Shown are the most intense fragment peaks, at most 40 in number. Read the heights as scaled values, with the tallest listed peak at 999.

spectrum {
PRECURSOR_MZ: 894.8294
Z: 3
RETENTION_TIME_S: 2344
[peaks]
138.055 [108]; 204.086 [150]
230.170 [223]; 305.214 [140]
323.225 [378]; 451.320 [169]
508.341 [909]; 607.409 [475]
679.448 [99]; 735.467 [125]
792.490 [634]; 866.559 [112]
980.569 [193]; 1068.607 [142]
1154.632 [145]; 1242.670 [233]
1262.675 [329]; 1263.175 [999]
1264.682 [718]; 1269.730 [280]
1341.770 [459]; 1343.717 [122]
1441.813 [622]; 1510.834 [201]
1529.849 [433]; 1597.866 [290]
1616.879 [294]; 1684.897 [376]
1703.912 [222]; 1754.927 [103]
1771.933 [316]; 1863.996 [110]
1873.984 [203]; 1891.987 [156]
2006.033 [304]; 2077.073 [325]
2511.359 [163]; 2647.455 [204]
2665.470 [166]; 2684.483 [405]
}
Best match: [+304.2071]-K[+304.2071]EGTGSTATSSSSTGGAVGK[+304.2071]
How sure: almost certain
Could also be: n/a
Modified residues: a TMTpro tag on the N-terminus, a TMTpro tag on K1 and a TMTpro tag on K20; Monoisotopic mass: 2681.4653 Da; Mass error: +0.4 ppm; Matched intensity: 41%; Bond coverage: 10 of 19; Residues whose order the peaks leave open: K1-E2, G3-T7, A8-T9, S13-T14, G16-A17
Ions assigned: tag ion (305.214) | y1 (451.320) | y2 (508.341) | y3 (607.409) | y5 (735.467) | y6 (792.490) | b2 (866.559) | y8 (980.569) | y10 (1154.632) | b7 (1269.730) | b9 (1441.813) | b10-H2O (1510.834) | b11-H2O (1597.866) | b12-H2O (1684.897) | b13-H2O (1771.933)

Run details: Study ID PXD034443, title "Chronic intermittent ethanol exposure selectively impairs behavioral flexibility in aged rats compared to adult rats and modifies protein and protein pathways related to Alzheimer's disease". Taxon: Rattus norvegicus. Recorded for this sample: material: hippocampus; time: young adult (8 weeks old at start); tmt mix: ethanol gavage and water gavage rats; fraction: 7. Digestion of the proteins employed trypsin. Measured on Q Exactive HF.